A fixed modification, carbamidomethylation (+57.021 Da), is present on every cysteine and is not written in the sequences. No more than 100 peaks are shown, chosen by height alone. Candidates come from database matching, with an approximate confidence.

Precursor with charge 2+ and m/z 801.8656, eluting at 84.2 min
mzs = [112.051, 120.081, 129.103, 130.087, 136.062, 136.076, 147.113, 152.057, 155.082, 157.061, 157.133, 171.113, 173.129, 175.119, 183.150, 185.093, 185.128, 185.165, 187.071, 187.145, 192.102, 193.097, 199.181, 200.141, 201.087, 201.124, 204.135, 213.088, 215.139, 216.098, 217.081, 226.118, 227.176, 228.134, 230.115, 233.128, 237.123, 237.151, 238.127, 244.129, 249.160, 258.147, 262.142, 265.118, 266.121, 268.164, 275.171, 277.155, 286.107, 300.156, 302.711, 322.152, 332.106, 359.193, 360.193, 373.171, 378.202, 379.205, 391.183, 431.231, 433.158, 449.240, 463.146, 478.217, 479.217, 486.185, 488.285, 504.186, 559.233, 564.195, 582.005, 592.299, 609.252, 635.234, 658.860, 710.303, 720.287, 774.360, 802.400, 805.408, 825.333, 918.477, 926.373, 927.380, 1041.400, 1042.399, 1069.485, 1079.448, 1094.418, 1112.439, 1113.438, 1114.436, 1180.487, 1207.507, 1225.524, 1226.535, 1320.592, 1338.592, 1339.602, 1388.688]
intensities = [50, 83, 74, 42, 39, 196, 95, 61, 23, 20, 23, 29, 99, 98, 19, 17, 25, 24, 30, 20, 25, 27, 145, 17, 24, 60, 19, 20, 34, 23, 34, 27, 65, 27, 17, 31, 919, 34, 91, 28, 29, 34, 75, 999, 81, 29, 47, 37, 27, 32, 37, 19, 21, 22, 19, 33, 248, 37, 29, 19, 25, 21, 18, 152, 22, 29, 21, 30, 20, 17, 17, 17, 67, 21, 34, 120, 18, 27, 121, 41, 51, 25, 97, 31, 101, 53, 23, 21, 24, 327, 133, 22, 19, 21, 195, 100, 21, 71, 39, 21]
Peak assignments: 147.113 is y1 +K, 262.142 is y2 +D, 391.183 is y3 +E, 478.217 is y4 +S, 609.252 is y5 +M, 710.303 is y6 +T, 825.333 is y7 +D, 926.373 is y8 +T, 1041.400 is y9 +D, 1112.439 is y10 +A, 1225.524 is y11 +I, 1338.592 is y12 +I, 265.118 is b2 +TY, 378.202 is b3 +I, 129.103 is y1-H2O, 130.087 is y1-NH3, 244.129 is y2-H2O, 373.171 is y3-H2O, 1094.418 is y10-H2O, 1207.507 is y11-H2O, 1320.592 is y12-H2O, 237.123 is a2, 157.133 is internal IA-CO, 185.128 is internal IA, 187.071 is internal AD, 199.181 is internal II-CO, 217.081 is internal DT, 227.176 is internal II, 249.160 is internal YI-CO, 277.155 is internal YI, 300.156 is internal IAD, 332.106 is internal DTD, 433.158 is internal DTDT, 463.146 is internal MSED, 136.076 is Y immonium, 238.127 is a2 M+1, 266.121 is b2 M+1, 379.205 is b3 M+1, 479.217 is y4 M+1, 927.380 is y8 M+1, 1042.399 is y9 M+1, 1113.438 is y10 M+1, 1114.436 is y10 M+2, 1226.535 is y11 M+1, 1339.602 is y12 M+1
Possible peptides:
  TYIIADTDTMSEDK (confident, 99%)
PTMs: none | Formula: C67H107N15O28S | Backbone bonds with an ion: 12 of 13 | From protein: UDP-N-acetylglucosamine transferase subunit ALG14 (algn-14, U4PE03) | Residues: 73-86 | Species: Caenorhabditis elegans

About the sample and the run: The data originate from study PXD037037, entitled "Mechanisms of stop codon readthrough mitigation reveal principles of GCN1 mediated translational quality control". The study's record names Caenorhabditis elegans and Homo sapiens. The digest was prepared with trypsin. Instrument = Q Exactive HF; fragmentation = HCD.